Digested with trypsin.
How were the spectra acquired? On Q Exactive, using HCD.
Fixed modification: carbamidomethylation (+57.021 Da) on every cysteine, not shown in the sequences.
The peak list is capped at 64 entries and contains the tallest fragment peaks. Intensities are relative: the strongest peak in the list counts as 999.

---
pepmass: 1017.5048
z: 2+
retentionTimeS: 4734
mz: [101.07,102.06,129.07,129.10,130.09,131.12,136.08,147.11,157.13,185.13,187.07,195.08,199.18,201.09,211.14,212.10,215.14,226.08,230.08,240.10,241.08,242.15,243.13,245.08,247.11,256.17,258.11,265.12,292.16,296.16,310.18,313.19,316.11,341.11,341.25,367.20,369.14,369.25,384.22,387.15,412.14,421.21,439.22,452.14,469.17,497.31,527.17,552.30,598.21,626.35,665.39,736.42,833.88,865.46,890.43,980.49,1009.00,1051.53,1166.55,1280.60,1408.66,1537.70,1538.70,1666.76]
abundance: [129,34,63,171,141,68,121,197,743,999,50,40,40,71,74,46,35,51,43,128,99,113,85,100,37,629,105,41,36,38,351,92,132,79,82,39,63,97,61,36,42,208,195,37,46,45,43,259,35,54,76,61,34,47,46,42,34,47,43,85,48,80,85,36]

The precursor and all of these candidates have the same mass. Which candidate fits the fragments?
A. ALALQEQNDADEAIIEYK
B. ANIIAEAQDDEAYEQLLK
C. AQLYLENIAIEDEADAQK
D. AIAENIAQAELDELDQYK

The answer is A, ALALQEQNDADEAIIEYK. Looking at matched b and y ions, we get 18 for A, 1 for B, 2 for C and 4 for D.

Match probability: 0.99
Fragment assignments: Q immonium 101.07 | E immonium 102.06 | y1-H2O 129.10 | y1-NH3 130.09 | Y immonium 136.08 | y1 147.11 | a2 157.13 | b2 185.13 | internal DA 187.07 | internal EA 201.09 | internal IE-CO 215.14 | internal ND 230.08 | internal QE-H2O 240.10 | internal LQ 242.15 | internal IE 243.13 | internal DE 245.08 | b3 256.17 | internal QE 258.11 | y2-H2O 292.16 | y2 310.18 | internal ALQ 313.19 | internal ADE 316.11 | a4 341.25 | b4 369.25 | internal ADEA 387.15 | y3-H2O 421.21 | y3 439.22 | b5 497.31 | y4 552.30 | b6 626.35 | y5 665.39 | y6 736.42 | y7 865.46 | y8 980.49 | y9 1051.53 | y10 1166.55 | y11 1280.60 | y12 1408.66 | y13 1537.70 | y13 isotope 1538.70